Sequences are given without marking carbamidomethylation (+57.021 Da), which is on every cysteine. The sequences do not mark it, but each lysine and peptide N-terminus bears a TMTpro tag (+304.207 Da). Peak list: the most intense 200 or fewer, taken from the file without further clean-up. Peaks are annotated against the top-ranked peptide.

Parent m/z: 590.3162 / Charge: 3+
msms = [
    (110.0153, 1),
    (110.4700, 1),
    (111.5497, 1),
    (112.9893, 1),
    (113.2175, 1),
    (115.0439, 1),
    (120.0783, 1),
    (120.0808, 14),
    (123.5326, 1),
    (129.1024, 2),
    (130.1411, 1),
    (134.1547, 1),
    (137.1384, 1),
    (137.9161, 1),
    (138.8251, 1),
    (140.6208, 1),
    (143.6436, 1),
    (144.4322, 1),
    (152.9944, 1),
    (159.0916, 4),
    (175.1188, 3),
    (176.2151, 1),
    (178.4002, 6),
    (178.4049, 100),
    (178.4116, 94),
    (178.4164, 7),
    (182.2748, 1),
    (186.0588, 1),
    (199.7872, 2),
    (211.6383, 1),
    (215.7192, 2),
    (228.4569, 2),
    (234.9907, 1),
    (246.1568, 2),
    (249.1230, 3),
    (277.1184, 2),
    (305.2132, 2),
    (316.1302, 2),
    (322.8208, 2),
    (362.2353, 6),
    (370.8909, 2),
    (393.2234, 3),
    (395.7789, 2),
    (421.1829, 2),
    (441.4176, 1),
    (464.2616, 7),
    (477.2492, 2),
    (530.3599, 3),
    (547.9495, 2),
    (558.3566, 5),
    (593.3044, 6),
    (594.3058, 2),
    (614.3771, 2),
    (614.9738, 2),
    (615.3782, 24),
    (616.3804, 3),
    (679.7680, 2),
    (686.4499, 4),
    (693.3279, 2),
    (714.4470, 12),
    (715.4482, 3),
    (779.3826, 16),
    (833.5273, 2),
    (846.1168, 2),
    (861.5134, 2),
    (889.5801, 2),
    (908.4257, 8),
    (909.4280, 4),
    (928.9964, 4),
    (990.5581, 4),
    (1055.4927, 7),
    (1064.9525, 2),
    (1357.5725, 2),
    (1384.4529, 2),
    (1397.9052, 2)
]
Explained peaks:
m/z 175.1188: y1 +R
m/z 246.1568: y2 +A
m/z 393.2234: y3 +F
m/z 464.2616: y4 +A
m/z 593.3044: y5 +E
m/z 779.3826: y6 +W
m/z 908.4257: y7 +E
m/z 1055.4927: y8 +F
m/z 362.2353: b1 +G
m/z 558.3566: b3 +PV
m/z 615.3782: b4 +G
m/z 714.4470: b5 +V
m/z 861.5134: b6 +F
m/z 990.5581: b7 +E
m/z 530.3599: a3
m/z 686.4499: a5
m/z 120.0808: imm F
m/z 159.0916: imm W
m/z 305.2132: whole tag
m/z 130.1411: tag reporter
m/z 134.1547: tag reporter
m/z 594.3058: y5 isotope
m/z 616.3804: b4 isotope
m/z 715.4482: b5 isotope
m/z 909.4280: y7 isotope
Leading candidate: GPVGVFEWEAFAR
Match confidence: 0.99
Share of listed intensity explained: 34%
Cleavages seen: 11 of 12
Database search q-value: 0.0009
Protein's organism: Homo sapiens
Peptide ends: one end was not made by the enzyme

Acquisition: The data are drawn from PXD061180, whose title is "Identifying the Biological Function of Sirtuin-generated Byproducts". Sampled organism(s): Homo sapiens. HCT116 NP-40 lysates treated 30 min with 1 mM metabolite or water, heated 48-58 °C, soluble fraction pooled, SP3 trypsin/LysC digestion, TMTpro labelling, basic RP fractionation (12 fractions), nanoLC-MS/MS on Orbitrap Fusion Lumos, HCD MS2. Sample details: strain: HCT116; material: cell lysate; extract: soluble fraction after 48-58 °C heat gradient; multiplexed treatments: water control, O-acetyl-ADP-ribose, ADP-ribose, nicotinamide, NAD, AMP (1 mM each). Cleaved with trypsin. The measurements used Orbitrap Fusion Lumos as the mass spectrometer and HCD for fragmentation.